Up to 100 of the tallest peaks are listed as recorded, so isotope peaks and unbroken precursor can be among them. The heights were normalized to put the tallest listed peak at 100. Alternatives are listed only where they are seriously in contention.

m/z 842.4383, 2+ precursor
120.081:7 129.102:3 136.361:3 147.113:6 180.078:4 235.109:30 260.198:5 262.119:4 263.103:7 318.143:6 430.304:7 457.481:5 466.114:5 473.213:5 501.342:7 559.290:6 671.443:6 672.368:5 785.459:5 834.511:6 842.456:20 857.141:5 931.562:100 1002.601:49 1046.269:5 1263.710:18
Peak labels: y1 at 147.113; y2 at 260.198; y4 at 430.304; y5 at 501.342; y7 at 671.443; y8 at 834.511; y9 at 931.562; y10 at 1002.601; y13 at 1263.710; b2 at 263.103; y1-H2O at 129.102; a2 at 235.109; internal-GGF at 262.119; internal-PYG at 318.143; internal-PYGLAG at 559.290; imm. F at 120.081
Peptide call: DFGTGGFAPYGLAGIIK, 99%
Mods: none
Theoretical neutral mass: 1682.8668 Da
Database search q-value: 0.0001
Neutral mass: 1682.862 Da
Order not shown by the fragments: D1-F2, G3-T4, G5-F7, G11-L12, G14-I15

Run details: The study covers Spodoptera frugiperda and Trichoplusia ni. Proteins were proteolysed with trypsin. Peaks come from MaxQuant's processed lists, in which most multiply charged fragments are given as 1+.